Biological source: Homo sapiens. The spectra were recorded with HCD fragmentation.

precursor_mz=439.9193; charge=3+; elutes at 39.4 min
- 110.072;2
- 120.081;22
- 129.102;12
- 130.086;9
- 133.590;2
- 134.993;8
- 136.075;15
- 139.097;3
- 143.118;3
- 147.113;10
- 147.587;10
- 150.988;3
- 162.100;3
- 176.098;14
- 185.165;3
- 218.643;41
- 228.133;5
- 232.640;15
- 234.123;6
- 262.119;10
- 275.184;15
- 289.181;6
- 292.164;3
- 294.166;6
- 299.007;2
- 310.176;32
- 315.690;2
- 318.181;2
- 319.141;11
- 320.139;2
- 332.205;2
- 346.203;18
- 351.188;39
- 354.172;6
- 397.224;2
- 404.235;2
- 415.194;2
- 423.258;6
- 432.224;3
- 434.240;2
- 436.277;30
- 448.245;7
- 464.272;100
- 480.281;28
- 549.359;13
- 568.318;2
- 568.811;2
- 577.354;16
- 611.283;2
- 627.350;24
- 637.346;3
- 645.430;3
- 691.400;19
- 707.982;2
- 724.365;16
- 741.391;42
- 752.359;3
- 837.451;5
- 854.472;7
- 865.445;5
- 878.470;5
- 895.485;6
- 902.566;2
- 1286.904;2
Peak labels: y1 +K (147.113), y2 +Y (310.176), y3 +I (423.258), y4 +G (480.281), y5 +F (627.350), y6 +N (741.391), y7 +I (854.472), b2 +RH (294.166), b2(2+) (147.587), b3 +G (351.188), b3(2+) (176.098), b4 +L (464.272), b4(2+) (232.640), b5 +I (577.354), b5(2+) (289.181), b6 +N (691.400), b6(2+) (346.203), b8 +FG (895.485), b8(2+) (448.245), y1-H2O (129.102), y1-NH3 (130.086), y2-H2O (292.164), y6-NH3 (724.365), y7-NH3 (837.451), b8-NH3 (878.470), a4 (436.277), a5 (549.359), p-NH3(3+) (434.240), int IN (228.133), int NF-CO (234.123), int NF (262.119), int FGI (318.181), int NFG (319.141), int INFG (432.224), imm H (110.072), imm F (120.081), imm Y (136.075)
Best candidate: RHGLINFGIYK (99%)
Modified residues: none; Formula: C62H96N18O14; Monoisotopic mass: 1316.7353 Da; Explained intensity: 82%; Protein match: Lysine-specific histone demethylase 1A (KDM1A, O60341); Residues: 258-268; Neutral mass: 1316.736 Da; Residues the ladder does not order: R1-H2